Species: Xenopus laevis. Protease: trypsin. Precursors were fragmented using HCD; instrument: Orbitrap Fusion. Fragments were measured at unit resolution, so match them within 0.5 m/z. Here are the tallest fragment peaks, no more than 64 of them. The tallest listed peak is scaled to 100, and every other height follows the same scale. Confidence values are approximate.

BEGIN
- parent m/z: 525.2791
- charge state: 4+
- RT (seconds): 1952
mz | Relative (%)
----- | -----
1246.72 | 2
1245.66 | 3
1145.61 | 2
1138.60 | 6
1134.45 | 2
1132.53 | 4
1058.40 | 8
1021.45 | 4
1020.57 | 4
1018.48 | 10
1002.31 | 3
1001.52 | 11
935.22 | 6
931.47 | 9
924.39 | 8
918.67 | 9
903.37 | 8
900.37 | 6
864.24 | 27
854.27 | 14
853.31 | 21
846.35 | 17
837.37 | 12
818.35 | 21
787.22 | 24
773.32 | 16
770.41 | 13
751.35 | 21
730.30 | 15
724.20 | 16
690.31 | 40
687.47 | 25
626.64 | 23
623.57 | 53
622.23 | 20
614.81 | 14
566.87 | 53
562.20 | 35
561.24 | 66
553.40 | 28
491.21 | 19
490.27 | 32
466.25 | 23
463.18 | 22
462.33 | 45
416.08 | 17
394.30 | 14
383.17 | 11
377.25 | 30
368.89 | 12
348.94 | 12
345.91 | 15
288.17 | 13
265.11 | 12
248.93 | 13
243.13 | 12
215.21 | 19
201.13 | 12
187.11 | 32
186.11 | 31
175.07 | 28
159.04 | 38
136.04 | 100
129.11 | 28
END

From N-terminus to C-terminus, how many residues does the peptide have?
Its length is 17 residues.

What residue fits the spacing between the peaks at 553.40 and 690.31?
The gap amounts to 136.91; the matching residue is histidine (H) at residue mass 137.06.

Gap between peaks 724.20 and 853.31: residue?
The difference is 129.11, which corresponds to glutamate (E), residue mass 129.04.

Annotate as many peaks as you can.
175.07 y1, 288.17 y2, 553.40 y4, 690.31 y5, 345.91 y5++, 818.35 y6, 931.47 y7, 466.25 y7++, 1018.48 y8, 1132.53 y9, 566.87 y9++, 1245.66 y10, 623.57 y10++, 377.25 b3, 490.27 b4, 561.24 b5, 724.20 b6, 853.31 b7, 773.32 b13++, 129.11 a1, 186.11 a2, 416.08 y3 or y10+++, 136.04 imm Y, 854.27 b7 13C, 1246.72 y10 13C

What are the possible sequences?
1. RGYIAYELNSLQHHQLR [high]

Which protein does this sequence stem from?
acetyl-CoA carboxylase (LOC108715603, A0A1L8HZX3), residues 1259 to 1275.

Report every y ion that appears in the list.
y1, y2, y4, y5, y6, y7, y8, y9 and y10.

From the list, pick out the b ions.
b3, b4, b5, b6, b7 and b13.